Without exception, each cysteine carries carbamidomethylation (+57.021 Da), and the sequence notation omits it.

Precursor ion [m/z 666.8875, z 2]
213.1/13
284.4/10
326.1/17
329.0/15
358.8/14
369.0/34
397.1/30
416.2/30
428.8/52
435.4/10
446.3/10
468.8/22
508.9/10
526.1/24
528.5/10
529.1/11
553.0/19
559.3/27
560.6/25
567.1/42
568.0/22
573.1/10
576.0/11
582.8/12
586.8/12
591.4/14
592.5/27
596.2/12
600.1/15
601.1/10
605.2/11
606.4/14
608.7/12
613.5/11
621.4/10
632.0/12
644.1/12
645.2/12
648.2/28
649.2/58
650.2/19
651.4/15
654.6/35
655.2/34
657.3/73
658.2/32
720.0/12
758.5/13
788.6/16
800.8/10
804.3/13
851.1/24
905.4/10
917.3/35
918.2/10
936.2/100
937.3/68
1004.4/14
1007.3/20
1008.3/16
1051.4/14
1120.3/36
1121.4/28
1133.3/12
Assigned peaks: 213.1 [b2] | 326.1 [b3] | 329.0 [y3] | 369.0 [a4] | 397.1 [b4] | 416.2 [y4] | 468.8 [y8++] | 529.1 [y5] | 560.6 [y10++] | 804.3 [b7] | 917.3 [b8] | 918.2 [b8 M+1] | 936.2 [y8] | 937.3 [y8 M+1] | 1004.4 [b9] | 1007.3 [y9] | 1008.3 [y9 M+1] | 1120.3 [y10] | 1121.4 [y10 M+1]
Candidates, best first:
1. VIIAPYFLSPGR [99%]
Formula: C65H101N15O15
Calculated mass: 1331.7602 Da
Precursor mass error: +0.2 ppm
Share of listed intensity explained: 38%
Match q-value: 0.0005
Source protein: Sirohydrochlorin ferrochelatase (KP509_10G032900, A0A8T2TU45)
Taxon: Ceratopteris richardii
Observed mass: 1331.760 Da

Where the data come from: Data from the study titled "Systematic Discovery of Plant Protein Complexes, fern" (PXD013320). Origin (species): Ceratopteris richardii. Conditions of this sample: run type: fraction series; material: frond extract; extract: native extract, size exclusion chromatography. Digestion of the proteins employed trypsin. Recorded on Orbitrap Fusion. Low-resolution MS/MS; allow 0.5 m/z on fragment masses.